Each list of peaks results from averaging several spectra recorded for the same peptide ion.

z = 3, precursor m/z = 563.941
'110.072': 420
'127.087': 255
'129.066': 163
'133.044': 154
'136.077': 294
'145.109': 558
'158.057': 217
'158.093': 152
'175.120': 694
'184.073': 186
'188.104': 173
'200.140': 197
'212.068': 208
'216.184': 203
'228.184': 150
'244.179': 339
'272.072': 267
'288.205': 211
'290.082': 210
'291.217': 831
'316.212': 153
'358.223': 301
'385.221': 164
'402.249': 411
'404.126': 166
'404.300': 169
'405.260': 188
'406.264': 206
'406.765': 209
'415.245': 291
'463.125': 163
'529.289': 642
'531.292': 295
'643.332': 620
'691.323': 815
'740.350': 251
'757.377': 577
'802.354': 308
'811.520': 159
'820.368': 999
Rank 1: [+144.1021]-VNGNNNIEC[+57.0215]ENLR
Probability correct: 99%
Monoisotopic mass: 1688.8022 Da | Share of listed intensity explained: 67% | Residues the ladder does not order: none
Peak assignments: 175.120 y_1, 288.205 y_2, 402.249 y_3, 531.292 y_4, 691.323 y_5, 820.368 y_6, 244.179 b_1, 358.223 b_2, 415.245 b_3, 529.289 b_4, 643.332 b_5, 757.377 b_6, 158.093 y_1-NH3, 385.221 y_3-NH3, 802.354 y_6-H2O, 740.350 b_6-NH3, 216.184 a_1, 272.072 int. EC[+57.0215]-H2O, 290.082 int. EC[+57.0215], 404.126 int. C[+57.0215]EN, 133.044 immonium C(cam), 145.109 intact tag

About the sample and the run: The sample analysed here came from Plasmodium falciparum. The method of fragmentation was HCD.